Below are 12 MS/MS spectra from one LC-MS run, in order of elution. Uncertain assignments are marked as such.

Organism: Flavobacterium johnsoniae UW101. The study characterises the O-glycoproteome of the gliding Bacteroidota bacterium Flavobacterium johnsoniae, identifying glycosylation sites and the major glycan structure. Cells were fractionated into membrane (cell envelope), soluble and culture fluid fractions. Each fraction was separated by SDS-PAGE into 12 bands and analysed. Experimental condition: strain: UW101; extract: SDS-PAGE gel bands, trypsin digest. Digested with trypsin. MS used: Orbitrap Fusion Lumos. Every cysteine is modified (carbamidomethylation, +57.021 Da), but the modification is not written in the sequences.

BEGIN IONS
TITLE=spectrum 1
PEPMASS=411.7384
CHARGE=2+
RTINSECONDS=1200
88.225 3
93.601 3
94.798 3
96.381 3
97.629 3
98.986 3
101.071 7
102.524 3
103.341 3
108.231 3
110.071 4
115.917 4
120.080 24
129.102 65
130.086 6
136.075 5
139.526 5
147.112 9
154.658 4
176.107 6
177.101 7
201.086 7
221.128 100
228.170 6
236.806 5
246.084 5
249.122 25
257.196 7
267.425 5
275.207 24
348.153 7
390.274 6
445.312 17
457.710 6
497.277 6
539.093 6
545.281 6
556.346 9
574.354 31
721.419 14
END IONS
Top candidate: TFEAVKK
How sure: 0.90
Explained peaks: 147.112 (y1); 275.207 (y2); 445.312 (y4); 574.354 (y5); 721.419 (y6); 249.122 (b2); 129.102 (y1-H2O); 130.086 (y1-NH3); 257.196 (y2-H2O); 556.346 (y5-H2O); 221.128 (a2); 201.086 (int(EA)); 228.170 (int(VK)); 348.153 (int(FEA)); 120.080 (immonium F)

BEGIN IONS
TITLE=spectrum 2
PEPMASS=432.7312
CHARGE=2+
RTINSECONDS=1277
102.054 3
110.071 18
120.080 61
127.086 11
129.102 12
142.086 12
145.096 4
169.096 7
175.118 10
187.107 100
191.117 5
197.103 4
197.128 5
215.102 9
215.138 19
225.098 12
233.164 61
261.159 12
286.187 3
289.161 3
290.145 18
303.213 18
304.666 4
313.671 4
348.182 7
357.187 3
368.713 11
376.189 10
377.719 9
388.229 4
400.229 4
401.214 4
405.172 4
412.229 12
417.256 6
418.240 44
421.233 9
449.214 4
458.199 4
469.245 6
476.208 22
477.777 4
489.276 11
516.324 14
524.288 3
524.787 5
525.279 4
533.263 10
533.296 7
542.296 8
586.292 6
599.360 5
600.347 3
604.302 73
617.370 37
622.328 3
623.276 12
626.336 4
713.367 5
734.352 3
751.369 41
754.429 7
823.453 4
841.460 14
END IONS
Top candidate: LFADDRK
How sure: 0.90
Explained peaks: 303.213 (y2); 418.240 (y3); 533.263 (y4); 604.302 (y5); 751.369 (y6); 376.189 (y6^2); 261.159 (b2); 129.102 (y1-H2O); 286.187 (y2-NH3); 400.229 (y3-H2O); 401.214 (y3-NH3); 586.292 (y5-H2O); 233.164 (a2); 458.199 (int(ADDR)); 120.080 (immonium F)

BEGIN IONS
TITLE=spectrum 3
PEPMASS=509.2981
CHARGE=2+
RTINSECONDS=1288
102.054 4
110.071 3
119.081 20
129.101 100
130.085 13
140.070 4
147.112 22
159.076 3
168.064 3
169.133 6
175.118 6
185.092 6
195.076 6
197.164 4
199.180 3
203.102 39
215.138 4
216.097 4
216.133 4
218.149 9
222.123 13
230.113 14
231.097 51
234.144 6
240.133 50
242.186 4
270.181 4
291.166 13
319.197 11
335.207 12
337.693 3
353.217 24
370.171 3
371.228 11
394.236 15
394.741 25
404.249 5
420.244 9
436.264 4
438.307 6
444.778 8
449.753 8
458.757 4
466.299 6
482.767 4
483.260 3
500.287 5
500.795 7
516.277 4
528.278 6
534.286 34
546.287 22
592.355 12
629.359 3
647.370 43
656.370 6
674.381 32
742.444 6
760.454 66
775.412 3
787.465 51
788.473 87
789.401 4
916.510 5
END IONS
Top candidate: EKLINTTAK
How sure: 0.99
Explained peaks: 147.112 (y1); 218.149 (y2); 319.197 (y3); 420.244 (y4); 534.286 (y5); 647.370 (y6); 760.454 (y7); 444.778 (y8^2); 371.228 (b3); 129.101 (y1-H2O); 130.085 (y1-NH3); 516.277 (y5-H2O); 629.359 (y6-H2O); 742.444 (y7-H2O); 436.264 (y8-NH3^2); 240.133 (b2-H2O); 353.217 (b3-H2O); 466.299 (b4-H2O); 234.144 (b4-NH3^2); 291.166 (b5-NH3^2); 102.054 (a1)

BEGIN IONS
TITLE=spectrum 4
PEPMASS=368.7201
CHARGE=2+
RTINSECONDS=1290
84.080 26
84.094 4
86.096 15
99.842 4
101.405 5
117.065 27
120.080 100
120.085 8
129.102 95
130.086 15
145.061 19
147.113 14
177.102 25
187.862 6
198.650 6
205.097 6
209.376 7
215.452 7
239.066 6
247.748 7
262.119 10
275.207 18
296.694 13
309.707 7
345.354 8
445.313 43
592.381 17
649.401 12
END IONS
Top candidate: SGFGLKK
How sure: 0.90
Explained peaks: 147.113 (y1); 275.207 (y2); 445.313 (y4); 592.381 (y5); 296.694 (y5^2); 649.401 (y6); 145.061 (b2); 129.102 (y1-H2O); 130.086 (y1-NH3); 117.065 (a2); 177.102 (int(GF-CO)); 205.097 (int(GF)); 262.119 (int(GFG)); 84.080 (immonium K-NH3); 86.096 (immonium L/I); 120.080 (immonium F)

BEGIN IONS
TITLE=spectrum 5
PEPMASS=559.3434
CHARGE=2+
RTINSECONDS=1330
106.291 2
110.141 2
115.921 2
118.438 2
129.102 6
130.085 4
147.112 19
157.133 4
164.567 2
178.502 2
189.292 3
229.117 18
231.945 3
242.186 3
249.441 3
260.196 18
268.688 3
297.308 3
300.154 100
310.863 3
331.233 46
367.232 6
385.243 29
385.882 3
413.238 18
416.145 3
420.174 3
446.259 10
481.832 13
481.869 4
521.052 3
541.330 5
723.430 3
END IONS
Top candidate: no peptide assigned

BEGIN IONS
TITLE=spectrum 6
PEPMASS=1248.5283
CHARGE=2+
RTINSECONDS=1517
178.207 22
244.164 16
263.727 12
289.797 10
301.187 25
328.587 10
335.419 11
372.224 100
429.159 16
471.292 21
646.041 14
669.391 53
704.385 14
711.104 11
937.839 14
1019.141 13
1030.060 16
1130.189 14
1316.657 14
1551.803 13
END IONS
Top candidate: no reliable match

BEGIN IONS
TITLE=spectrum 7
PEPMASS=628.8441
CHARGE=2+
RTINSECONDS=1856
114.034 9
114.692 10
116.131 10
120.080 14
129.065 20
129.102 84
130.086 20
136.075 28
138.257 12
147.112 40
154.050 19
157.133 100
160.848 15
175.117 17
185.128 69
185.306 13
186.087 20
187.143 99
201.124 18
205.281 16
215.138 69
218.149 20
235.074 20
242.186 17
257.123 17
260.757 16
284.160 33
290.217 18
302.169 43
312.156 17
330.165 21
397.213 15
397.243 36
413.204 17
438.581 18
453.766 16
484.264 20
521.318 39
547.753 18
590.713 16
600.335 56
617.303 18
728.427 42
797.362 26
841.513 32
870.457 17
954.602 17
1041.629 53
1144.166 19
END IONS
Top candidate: none found

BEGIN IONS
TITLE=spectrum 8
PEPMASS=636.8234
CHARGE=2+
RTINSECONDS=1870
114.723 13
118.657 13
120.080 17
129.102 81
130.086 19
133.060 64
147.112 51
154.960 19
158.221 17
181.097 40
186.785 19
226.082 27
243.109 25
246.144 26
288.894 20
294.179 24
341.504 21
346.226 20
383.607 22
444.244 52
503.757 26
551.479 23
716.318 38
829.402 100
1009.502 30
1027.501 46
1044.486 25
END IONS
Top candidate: unidentified

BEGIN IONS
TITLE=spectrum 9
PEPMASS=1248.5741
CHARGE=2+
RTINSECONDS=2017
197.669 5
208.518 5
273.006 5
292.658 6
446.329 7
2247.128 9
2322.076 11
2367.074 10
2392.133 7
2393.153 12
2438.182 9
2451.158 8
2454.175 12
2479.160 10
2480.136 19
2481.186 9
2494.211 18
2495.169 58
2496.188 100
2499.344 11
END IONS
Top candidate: none found

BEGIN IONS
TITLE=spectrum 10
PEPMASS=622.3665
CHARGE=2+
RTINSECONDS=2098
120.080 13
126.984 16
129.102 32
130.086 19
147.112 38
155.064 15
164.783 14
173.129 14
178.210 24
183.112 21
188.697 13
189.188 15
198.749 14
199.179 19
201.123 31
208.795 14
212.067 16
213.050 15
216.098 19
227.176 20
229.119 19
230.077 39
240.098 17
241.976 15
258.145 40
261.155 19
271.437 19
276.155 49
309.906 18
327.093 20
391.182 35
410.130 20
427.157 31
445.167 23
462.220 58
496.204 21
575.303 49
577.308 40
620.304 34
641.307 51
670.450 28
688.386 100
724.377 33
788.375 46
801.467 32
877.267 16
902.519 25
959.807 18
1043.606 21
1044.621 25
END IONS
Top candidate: unidentified

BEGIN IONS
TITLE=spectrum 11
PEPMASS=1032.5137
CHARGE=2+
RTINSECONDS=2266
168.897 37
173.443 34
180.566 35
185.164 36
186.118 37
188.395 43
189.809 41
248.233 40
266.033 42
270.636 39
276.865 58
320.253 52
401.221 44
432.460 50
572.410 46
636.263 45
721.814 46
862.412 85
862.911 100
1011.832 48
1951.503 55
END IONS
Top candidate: no confident match

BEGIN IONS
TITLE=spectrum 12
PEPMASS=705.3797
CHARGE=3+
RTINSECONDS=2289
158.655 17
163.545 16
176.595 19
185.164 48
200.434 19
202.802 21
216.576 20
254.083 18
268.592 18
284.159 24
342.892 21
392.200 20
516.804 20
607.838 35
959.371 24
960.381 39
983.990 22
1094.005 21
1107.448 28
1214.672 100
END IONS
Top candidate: no confident match